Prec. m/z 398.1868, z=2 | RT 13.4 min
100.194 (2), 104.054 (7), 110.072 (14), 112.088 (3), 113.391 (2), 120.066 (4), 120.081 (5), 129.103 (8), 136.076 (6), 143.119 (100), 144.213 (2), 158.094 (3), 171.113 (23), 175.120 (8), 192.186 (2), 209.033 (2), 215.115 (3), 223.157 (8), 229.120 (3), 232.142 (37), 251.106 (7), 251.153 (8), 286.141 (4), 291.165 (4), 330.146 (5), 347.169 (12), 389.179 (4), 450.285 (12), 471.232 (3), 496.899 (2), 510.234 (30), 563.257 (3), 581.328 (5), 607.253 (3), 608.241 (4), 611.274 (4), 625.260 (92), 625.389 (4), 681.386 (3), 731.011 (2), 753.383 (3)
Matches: {"GLDYDGR": 0.99}
Chemical formula: C33H50N10O13
Explained intensity: 74%
Neutral mass: 794.359 Da
Specificity: one end was not made by the enzyme
Residues the ladder does not order: G1-L2
Matched peaks: 143.119 a2; 625.260 y5; 232.142 y2; 510.234 y4; 171.113 b2; 347.169 y3; 175.120 y1; 136.076 Y immonium; 330.146 y3-NH3; 286.141 b3; 389.179 prec-H2O 2+; 608.241 y5-NH3; 158.094 y1-NH3; 607.253 y5-H2O; 215.115 y2-NH3; 112.088 R-NH3 immonium; 229.120 internal LD

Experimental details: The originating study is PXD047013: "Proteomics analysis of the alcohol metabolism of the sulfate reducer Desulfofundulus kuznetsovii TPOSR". Derived from Desulfofundulus sp. TPOSR. The sample: strain: TPOSR (DSM 110707); genome: GCF_011393055.1; material: cells; treatment: methanol (20 mM) as electron donor; time: mid-exponential phase. The digest was prepared with trypsin. Which instrument and fragmentation? Orbitrap Exploris 480 and HCD.